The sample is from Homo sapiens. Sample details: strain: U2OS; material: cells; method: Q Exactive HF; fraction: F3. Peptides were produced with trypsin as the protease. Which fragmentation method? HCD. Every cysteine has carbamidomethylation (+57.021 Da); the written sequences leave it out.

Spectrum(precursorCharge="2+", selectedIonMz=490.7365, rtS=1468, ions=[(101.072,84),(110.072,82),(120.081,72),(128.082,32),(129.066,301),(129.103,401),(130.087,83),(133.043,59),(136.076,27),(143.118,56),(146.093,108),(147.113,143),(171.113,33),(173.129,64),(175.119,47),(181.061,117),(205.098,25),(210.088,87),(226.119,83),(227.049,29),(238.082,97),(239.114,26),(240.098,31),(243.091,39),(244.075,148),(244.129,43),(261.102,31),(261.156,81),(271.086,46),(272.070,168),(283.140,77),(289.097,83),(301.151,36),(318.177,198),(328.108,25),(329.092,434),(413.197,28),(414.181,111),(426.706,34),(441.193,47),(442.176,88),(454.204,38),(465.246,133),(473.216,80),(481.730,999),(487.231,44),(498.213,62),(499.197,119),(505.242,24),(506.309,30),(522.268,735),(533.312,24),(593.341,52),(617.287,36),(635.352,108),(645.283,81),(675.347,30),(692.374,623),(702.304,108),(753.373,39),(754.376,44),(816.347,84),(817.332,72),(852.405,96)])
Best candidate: QCGLGFGNK, probability 0.99
Calculated monoisotopic mass: 979.4546 Da | Precursor error: +4.0 ppm | Cleavages seen: 8 of 8 | Taxon: Homo sapiens | Neutral mass: 979.458 Da | Residues the ladder does not order: none
Annotation: a1+ 101.072, imm F 120.081, y1-H2O+ 129.103, y1-NH3+ 130.087, imm C(cam) 133.043, int. GL-CO 143.118, y1+ 147.113, int. GL 171.113, int. GF 205.098, y2-NH3+ 244.129, a2+ 261.102, y2+ 261.156, b2-H2O+ 271.086, b2-NH3+ 272.070, b2+ 289.097, y3-NH3+ 301.151, y3+ 318.177, b3-H2O+ 328.108, b3-NH3+ 329.092, y8++ 426.706, b4-H2O+ 441.193, b4-NH3+ 442.176, y4+ 465.246, p-H2O++ 481.730, b5-H2O+ 498.213, b5-NH3+ 499.197, y5-NH3+ 505.242, y5+ 522.268, y6+ 635.352, b6-H2O+ 645.283, y7-NH3+ 675.347, y7+ 692.374, b7-H2O+ 702.304, b8-H2O+ 816.347, b8-NH3+ 817.332, y8+ 852.405